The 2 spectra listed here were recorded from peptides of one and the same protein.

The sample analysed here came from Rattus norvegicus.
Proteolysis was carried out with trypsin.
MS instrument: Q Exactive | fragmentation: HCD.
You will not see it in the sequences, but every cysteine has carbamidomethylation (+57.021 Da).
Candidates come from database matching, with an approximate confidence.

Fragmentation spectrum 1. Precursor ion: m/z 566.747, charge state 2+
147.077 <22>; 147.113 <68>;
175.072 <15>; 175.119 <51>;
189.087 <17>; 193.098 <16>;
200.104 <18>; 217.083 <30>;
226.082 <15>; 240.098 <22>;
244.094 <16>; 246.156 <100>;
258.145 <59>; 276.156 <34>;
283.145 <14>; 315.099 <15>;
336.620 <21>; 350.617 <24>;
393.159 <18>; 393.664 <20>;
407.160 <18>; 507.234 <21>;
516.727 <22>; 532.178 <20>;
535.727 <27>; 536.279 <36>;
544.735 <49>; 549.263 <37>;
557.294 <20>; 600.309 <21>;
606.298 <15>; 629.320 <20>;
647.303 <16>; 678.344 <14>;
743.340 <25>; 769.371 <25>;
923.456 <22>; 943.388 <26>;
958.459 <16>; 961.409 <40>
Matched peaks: {"246.156": "y2+", "175.119": "y1+", "217.083": "b2+", "769.371": "y6+", "507.234": "y4+", "189.087": "a2+", "606.298": "y5+"}
Interpretation: SEM[Oxidation]YVTCAR
Estimated confidence: high

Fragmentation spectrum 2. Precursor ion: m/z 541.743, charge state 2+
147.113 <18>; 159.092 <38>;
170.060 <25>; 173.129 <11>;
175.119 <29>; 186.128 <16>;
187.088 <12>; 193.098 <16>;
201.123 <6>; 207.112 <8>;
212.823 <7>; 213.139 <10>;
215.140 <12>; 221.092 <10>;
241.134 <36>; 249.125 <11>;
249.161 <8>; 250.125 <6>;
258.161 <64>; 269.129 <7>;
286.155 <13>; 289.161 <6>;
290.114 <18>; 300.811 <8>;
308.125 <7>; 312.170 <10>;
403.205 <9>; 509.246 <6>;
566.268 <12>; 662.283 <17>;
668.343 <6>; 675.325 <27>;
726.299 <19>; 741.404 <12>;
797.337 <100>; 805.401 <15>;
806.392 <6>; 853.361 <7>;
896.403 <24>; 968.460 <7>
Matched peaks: {"797.337": "y7+", "258.161": "a2+", "159.092": "immonium W", "175.119": "y1+", "896.403": "y8+", "726.299": "y6+", "286.155": "b2+", "566.268": "y5+", "403.205": "y4+", "289.161": "y3+"}
Interpretation: WVACYNGGR
Estimated confidence: very high

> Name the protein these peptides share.
Regucalcin (Rgn, Q03336).

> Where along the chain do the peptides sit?
WVACYNGGR (215-223), SEMYVTCAR (256-264).

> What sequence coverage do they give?
Of the 299 residues in the protein, the peptides cover 18, or 6%.